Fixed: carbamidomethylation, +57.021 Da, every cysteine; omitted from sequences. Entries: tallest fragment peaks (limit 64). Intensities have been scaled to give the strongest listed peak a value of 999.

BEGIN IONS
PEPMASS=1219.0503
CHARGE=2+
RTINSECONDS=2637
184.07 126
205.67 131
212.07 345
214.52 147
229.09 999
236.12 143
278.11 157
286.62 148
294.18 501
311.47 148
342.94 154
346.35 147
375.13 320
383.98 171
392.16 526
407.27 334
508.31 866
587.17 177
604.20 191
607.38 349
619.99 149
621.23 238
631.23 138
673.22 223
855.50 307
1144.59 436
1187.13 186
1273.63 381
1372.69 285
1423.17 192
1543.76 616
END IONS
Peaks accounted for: b(2)-NH3+ 212.07, b(2)+ 229.09, int NY 278.11, y(2)+ 294.18, b(3)-NH3+ 375.13, b(3)+ 392.16, y(3)+ 407.27, y(4)+ 508.31, b(5)-NH3+ 604.20, y(5)+ 607.38, b(5)+ 621.23, y(7)+ 855.50, y(10)+ 1144.59, y(11)+ 1273.63, y(12)+ 1372.69, y(14)+ 1543.76
Sequences that fit:
* NNYNDCIGNVESSDTFVTLFK, secure
Elemental formula: C105H157N27O38S
Mass error: -1.8 ppm
Intensity explained: 74%
Backbone bonds with an ion: 12 of 20
From protein: YD repeat protein (Fjoh_0606, A5FMC0)
Location: 1241-1261
Species: Flavobacterium johnsoniae
Observed mass: 2436.086 Da
Residues the ladder does not order: N4-D5, C6-I7, G8-N9, S12-D14, T15-F16, F20-K21

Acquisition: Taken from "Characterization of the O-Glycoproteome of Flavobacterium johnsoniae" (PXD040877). Sample from Flavobacterium johnsoniae UW101. The sample: strain: UW101; extract: SDS-PAGE gel bands, trypsin digest. The proteins were cleaved with trypsin. Acquisition instrument: Orbitrap Fusion Lumos.